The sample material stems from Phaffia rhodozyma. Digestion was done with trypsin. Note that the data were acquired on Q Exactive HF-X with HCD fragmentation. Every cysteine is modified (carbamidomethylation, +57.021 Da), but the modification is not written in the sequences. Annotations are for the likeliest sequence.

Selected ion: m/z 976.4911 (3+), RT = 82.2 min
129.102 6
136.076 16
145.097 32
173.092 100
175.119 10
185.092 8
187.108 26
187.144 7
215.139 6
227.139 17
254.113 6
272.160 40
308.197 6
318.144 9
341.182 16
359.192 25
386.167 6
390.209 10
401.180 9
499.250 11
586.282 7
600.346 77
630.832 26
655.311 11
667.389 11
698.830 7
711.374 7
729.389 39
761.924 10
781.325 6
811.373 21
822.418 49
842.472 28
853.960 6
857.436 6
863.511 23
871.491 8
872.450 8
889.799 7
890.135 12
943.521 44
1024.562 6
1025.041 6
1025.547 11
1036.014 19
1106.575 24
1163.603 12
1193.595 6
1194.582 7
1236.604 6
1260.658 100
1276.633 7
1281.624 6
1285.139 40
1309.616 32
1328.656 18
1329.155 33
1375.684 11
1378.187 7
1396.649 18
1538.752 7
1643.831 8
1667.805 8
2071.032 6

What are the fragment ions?
immonium Y at 136.076, a2 at 145.097, b2 at 173.092, y1 at 175.119, int. SP at 185.092, int. VS at 187.108, int. TI-CO at 187.144, int. TI at 215.139, b3 at 272.160, int. PGY at 318.144, b4-H2O at 341.182, b4 at 359.192, int. PSSN at 386.167, y3 at 390.209, int. PSSNL at 499.250, y5 at 600.346, y11(2+) at 630.832, y6-H2O at 711.374, y6 at 729.389, y7 at 842.472, b9 at 857.436, y8 at 943.521, y18(2+) at 1036.014, y9 at 1106.575, y10 at 1163.603, y22(2+) at 1236.604, y11 at 1260.658, b13 at 1276.633, y23(2+) at 1285.139, y24(2+) at 1328.656, y24(2+) M+1 at 1329.155, y12 at 1375.684, y25(2+) at 1378.187, y13 at 1538.752, b16 at 1667.805, y18 at 2071.032

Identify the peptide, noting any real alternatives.
TAVSPSSNLPHGQLYDPGYTIEPISQR
Estimated confidence: confident, 99%

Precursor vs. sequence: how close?
Theoretical m/z 976.4893; mass error +1.8 ppm.

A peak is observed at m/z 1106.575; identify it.
The peak at m/z 1106.575 is assigned to y9, which represents the last 9 residues (YTIEPISQR), charge 1+.